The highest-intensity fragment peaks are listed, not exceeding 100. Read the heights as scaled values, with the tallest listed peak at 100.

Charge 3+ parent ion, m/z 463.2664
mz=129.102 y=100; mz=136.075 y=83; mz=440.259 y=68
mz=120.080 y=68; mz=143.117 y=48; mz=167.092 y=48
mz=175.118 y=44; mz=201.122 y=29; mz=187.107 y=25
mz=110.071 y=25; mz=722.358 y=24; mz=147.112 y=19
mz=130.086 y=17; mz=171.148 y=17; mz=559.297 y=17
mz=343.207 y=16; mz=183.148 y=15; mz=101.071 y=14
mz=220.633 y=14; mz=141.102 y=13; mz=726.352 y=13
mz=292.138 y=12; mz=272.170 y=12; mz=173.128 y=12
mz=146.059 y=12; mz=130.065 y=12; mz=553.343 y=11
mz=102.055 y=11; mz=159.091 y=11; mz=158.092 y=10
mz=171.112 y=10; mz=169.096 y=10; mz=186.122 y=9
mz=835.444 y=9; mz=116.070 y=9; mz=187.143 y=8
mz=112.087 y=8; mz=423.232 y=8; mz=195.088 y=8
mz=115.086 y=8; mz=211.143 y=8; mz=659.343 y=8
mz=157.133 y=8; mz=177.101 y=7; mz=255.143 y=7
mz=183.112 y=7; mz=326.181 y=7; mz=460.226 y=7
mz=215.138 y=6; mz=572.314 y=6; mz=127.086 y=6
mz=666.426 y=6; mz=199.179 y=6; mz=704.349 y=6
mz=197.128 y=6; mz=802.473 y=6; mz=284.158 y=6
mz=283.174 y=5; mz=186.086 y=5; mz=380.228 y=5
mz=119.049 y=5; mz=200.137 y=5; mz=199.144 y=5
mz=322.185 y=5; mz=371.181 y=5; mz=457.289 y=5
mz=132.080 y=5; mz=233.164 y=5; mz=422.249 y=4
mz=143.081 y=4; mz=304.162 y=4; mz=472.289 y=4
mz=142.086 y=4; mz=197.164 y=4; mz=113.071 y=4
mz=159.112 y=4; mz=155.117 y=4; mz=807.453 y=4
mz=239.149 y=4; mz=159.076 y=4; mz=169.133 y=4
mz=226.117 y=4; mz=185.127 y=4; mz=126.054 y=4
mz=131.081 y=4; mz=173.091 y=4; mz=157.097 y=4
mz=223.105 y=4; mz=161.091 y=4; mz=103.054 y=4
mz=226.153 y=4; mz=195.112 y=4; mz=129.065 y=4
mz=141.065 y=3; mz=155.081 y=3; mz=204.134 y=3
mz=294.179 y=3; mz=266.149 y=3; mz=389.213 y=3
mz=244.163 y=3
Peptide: (cam)-HPPAVYLLPPAR
Chance of being right: 0.45
Other contenders: H(cam)PPAVYLLPPAR (prob. 0.40); something else (prob. 0.15)
Too few site-determining ions to place the modification firmly.
Measured neutral mass: 1386.777 Da
Marked peaks under the best match: 110.071 is immonium H; 112.087 is immonium R-NH3; 136.075 is immonium Y; 158.092 is y1-NH3; 167.092 is a1; 175.118 is y1; 195.088 is b1; 220.633 is y4++; 266.149 is int(PPA); 292.138 is b2; 326.181 is y3-NH3; 343.207 is y3; 371.181 is b3-H2O; 422.249 is y4-H2O; 423.232 is y4-NH3; 440.259 is y4; 460.226 is b4; 553.343 is y5; 559.297 is b5; 666.426 is y6; 704.349 is b6-H2O; 722.358 is b6; 835.444 is b7

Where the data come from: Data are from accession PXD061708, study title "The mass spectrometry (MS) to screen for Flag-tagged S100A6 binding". Sample species: Homo sapiens. HEK-293T lysates (NP-40 buffer) immunoprecipitated with anti-Flag and protein A/G magnetic beads; eluate run on 15% SDS-PAGE, Coomassie-stained band excised, in-gel digested, LC-MS/MS on Q Exactive. The sample: strain: HEK-293T; material: cell lysate; treatment: anti-Flag pull-down of Flag-S100A6; genotype: overexpression of Flag-S100A6; extract: anti-Flag immunoprecipitate, SDS-PAGE gel band. The digest was prepared with trypsin. The spectra come from Q Exactive, and fragmentation was by HCD.